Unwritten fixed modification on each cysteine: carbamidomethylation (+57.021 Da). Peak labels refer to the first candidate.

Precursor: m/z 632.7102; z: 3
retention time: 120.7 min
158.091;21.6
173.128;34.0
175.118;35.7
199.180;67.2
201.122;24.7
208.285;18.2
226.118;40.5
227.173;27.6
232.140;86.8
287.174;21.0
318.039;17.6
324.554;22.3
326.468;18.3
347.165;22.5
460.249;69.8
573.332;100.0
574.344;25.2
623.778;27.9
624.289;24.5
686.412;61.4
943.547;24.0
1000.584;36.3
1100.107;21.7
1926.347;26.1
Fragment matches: y1 +R 175.118; y2 +G 232.140; y3 +D 347.165; y4 +I 460.249; y5 +L 573.332; y5(2+) 287.174; y6 +I 686.412; y9 +SGL 943.547; y10 +G 1000.584; b2 +LL 227.173; y1-17 158.091; a2 199.180; int. TV-28 173.128; int. TV 201.122
Sequences that fit: {"LLTVIENIGSGLILIDGR": 0.99}
Modified residues: none
Chemical formula: C85H150N22O26
Calculated mass: 1895.1092 Da
Precursor mass error: -0.2 ppm
From protein: histidine kinase (BATR1942_12335, A0ABM5LZR2)
Protein positions: 238-255
Protein's organism: Bacillus atrophaeus
Stretches of unproven order: T3-I8, S10-L12

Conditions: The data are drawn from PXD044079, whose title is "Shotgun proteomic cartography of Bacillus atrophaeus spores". Species: Bacillus atrophaeus ATCC 9372. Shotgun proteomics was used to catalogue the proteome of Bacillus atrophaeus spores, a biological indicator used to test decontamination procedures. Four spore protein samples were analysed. Sample conditions: strain: ATCC 9372; material: spores; extract: SDS-PAGE single band, trypsin digest. The digestion used trypsin. Mass spectrometer: Q Exactive HF.